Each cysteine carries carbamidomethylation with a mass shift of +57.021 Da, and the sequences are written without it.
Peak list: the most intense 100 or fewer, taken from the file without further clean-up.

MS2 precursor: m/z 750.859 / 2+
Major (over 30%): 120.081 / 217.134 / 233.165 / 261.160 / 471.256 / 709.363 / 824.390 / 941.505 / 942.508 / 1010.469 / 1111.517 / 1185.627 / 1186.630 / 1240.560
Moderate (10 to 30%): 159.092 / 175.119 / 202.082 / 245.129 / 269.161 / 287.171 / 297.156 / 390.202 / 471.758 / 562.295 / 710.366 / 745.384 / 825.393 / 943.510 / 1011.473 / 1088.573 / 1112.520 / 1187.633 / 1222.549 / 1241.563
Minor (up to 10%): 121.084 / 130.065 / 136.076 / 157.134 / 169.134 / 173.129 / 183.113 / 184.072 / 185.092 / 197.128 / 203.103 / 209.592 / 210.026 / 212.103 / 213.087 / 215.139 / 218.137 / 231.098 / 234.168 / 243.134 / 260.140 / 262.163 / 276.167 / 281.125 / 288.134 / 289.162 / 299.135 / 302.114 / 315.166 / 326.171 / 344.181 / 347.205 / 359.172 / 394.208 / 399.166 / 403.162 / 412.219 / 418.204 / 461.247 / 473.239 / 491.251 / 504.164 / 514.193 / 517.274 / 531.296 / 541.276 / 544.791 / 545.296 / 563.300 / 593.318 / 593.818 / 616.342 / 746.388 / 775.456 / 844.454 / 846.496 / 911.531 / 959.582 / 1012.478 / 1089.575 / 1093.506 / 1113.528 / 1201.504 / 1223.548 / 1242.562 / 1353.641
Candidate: FLETWDFTNATR (confident)
Mods: none
Molecular formula: C69H97N17O21
Theoretical neutral mass: 1499.7045 Da
Bonds covered: 11 of 11
From protein: Slr1772 protein (slr1772, P72765)
Protein positions: 240-251
Taxon: Synechocystis sp.
Observed mass: 1499.703 Da
Order not fixed by the main ion series: none
Annotation: 175.119: y1, 276.167: y2, 347.205: y3, 461.247: y4, 562.295: y5, 709.363: y6, 824.390: y7, 1010.469: y8, 1111.517: y9, 1240.560: y10, 1353.641: y11, 261.160: b2, 390.202: b3, 491.251: b4, 1093.506: y9-H2O, 1222.549: y10-H2O, 473.239: b4-H2O, 233.165: a2, 203.103: int(ET-CO), 213.087: int(ET-H2O), 215.139: int(LE-CO), 231.098: int(ET), 243.134: int(LE), 260.140: int(TW-CO), 288.134: int(TW), 302.114: int(WD), 326.171: int(LET-H2O), 344.181: int(LET), 403.162: int(TWD), 120.081: imm. F, 159.092: imm. W, 121.084: imm. F isotope, 234.168: a2 isotope, 262.163: b2 isotope, 563.300: y5 isotope, 710.366: y6 isotope, 825.393: y7 isotope, 1011.473: y8 isotope, 1012.478: y8 2nd isotope, 1112.520: y9 isotope, 1113.528: y9 2nd isotope, 1223.548: y10-H2O isotope, 1241.563: y10 isotope, 1242.562: y10 2nd isotope
Likely also present: GGSLPFPVEVVENR, 2+, precursor 750.40. Ions: 202.082: b3, 289.162: y2, 315.166: b4, 412.219: b5, 418.204: y3, 517.274: y4, 616.342: y5, 745.384: y6, 844.454: y7, 941.505: y8, 1088.573: y9, 1185.627: y10

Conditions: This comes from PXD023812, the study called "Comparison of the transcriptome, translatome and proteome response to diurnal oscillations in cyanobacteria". The sample under study is from Synechocystis sp. PCC 6803 substr. GT-I. The study asks why oscillating transcription under day-night cycles does not translate into oscillating protein levels in cyanobacteria. Synechocystis sp. PCC 6803 was grown in a turbidostat photobioreactor under an artificial sinusoidal day-night light regime and sampled at five diurnal time points in duplicate. The runs are the shotgun proteomics layer of a transcriptome, translatome and proteome comparison. Conditions of this sample: strain: PCC 6803 substrain GT-I; material: cells; medium: BG-11; setting: turbidostat photobioreactor, artificial day-night light regime, 7% CO2. Digestion: trypsin. Mass spectrometer: Q Exactive HF. Fragmentation method: HCD.